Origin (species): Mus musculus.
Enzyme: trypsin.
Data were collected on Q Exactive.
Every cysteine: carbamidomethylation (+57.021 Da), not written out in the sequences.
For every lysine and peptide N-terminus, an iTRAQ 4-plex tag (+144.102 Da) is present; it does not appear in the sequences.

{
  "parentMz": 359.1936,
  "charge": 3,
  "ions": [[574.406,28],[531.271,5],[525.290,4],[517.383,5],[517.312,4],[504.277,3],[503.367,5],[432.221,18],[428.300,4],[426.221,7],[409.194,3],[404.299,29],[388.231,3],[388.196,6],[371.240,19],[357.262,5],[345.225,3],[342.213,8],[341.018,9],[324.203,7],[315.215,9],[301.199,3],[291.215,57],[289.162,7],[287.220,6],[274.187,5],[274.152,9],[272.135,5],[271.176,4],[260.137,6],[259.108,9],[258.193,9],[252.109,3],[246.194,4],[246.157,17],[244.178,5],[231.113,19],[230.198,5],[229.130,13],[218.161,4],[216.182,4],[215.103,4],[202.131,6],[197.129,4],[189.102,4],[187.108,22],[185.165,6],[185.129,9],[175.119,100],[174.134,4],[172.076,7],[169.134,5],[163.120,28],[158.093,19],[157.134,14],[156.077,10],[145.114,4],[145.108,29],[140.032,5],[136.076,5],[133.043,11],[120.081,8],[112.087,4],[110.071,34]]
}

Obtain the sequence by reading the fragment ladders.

With a charge of 3+, the precursor at m/z 359.1936 amounts to 1074.559 Da as a neutral molecule.

In the y series, reading runs from the C-terminus and begins at water plus a proton (19.018):
y1 175.119: +156.101 = R
y2 274.187: +99.068 = V
y3 371.240: +97.053 = P
y4 531.271: +160.031 = C(+57.02)
Between the last y ion and the whole peptide (MH+): 544.30 = a stretch of undetermined residues

b series | from N-terminus | start H+ (1.007):
b1 274.152: +273.145 = E with the terminal +144.10
b3 432.221: +158.069 = possibly A + S, or G + T (order not shown)

The complement of y 531.271 lies 113.08 from b 432.221: L/I

What the steps support is E<158.069>LCPVR; they leave the rest open. L = Leu or Ile.

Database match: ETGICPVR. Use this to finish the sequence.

158.069 Da is TG, whose residues add up to 158.069.
Its calculated mass is 1074.561 Da, and the precursor gives 1074.559.

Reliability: 99%
Fragment ions:
y1: 175.119
intact tag: 145.108
y1-NH3: 158.093
y3: 371.240
b3: 432.221
a1: 246.157
imm. C(cam): 133.043
b1: 274.152
y4: 531.271
y2: 274.187
imm. R-NH3: 112.087